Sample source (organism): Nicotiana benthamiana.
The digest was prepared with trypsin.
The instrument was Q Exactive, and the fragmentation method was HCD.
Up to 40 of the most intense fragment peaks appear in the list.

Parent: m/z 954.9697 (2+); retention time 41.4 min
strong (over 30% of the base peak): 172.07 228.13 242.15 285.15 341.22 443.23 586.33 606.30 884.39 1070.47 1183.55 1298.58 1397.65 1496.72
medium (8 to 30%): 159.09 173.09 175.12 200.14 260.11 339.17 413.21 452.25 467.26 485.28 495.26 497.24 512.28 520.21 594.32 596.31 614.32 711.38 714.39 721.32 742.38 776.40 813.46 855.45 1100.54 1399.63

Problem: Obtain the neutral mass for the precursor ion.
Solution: 1907.925 Da = 2 × (m/z − 1.00728).

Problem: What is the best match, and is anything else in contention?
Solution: GNLQVVDLWYDYPNGR - 0.99

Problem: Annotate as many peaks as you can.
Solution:
y1: 175.12
y4: 443.23
y5: 606.30
y6: 721.32
y7: 884.39
y8: 1070.47
y9: 1183.55
y10: 1298.58
y11: 1397.65
y12: 1496.72
b2: 172.07
b3: 285.15
b4: 413.21
b5: 512.28
b5-17: 495.26
b6-17: 594.32
internal NL-28: 200.14
internal NL: 228.13
internal LQ: 242.15
internal LQV: 341.22
imm W: 159.09

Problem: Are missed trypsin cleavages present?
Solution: No site was missed.

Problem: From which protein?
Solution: Uncharacterized protein At4g14100-like isoform X1 (LOC104221490, A0A1U7VWU2, Nicotiana sylvestris), residues 55 to 70; number of other genes with the same peptide: 1.

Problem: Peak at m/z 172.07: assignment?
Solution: Identity of m/z 172.07: b2 - the first 2 residues (GN), charge 1+.